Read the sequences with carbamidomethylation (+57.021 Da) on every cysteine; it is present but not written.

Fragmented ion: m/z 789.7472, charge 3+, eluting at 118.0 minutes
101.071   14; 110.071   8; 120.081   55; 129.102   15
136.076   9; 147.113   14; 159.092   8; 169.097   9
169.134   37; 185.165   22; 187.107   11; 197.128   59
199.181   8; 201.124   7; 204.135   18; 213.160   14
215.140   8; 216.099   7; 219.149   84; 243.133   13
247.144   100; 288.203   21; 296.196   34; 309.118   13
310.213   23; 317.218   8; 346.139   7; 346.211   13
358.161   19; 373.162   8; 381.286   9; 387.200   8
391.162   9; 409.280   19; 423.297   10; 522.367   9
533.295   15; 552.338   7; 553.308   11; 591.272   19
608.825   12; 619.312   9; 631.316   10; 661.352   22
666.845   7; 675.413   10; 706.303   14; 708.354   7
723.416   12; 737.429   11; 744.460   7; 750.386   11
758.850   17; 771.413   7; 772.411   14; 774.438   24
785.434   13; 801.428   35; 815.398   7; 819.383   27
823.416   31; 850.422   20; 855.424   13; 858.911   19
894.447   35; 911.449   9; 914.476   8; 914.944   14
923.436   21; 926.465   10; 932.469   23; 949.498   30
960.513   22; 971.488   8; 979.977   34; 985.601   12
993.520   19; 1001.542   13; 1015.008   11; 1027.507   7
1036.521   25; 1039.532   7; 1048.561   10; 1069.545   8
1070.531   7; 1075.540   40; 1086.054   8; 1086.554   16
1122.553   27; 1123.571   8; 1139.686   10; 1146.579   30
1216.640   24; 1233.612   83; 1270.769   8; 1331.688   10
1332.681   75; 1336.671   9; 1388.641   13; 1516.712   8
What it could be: {"VPVILESLGAGDFHLIDSGNGEK": "50%", "VPVILESIGAGDFHLIDSGNGEK": "50%"}
Fragment assignments (best match): b2 (197.128); imm. F (120.081); a2 (169.134); y19²⁺ (979.977); b3 (296.196); y8 (819.383); y20²⁺ (1036.521); y9 (932.469); internal PVI (310.213); y18²⁺ (923.436); b4 (409.280); y6 (591.272); y17²⁺ (858.911); y15²⁺ (758.850); y21²⁺ iso1 (1086.554); y1-H2O (129.102); y7 (706.303); y1 (147.113); y13 (1388.641); internal PVIL (423.297); a4 (381.286); b5 (522.367); internal AGDF (391.162); y15 (1516.712); y21²⁺ (1086.054); imm. H (110.071); y16²⁺ (815.398); internal PVILE (552.338); y20-H2O²⁺ (1027.507)
Likely also present: FVVSADWLQSELGK [z=2] - y2 (204.135); b2 (247.144); y3 (317.218); b3 (346.211); y5 (533.295); b6 (619.312); y6 (661.352); y7 (774.438); y8 (960.513); y9 (1075.540); y10 (1146.579); y11 (1233.612); y12 (1332.681)

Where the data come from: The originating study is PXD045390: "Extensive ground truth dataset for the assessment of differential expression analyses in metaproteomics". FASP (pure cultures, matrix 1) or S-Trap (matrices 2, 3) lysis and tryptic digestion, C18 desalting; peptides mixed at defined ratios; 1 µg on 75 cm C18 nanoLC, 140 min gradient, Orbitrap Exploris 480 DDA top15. Digested with trypsin. Instrument: Orbitrap Exploris 480; fragmentation: HCD.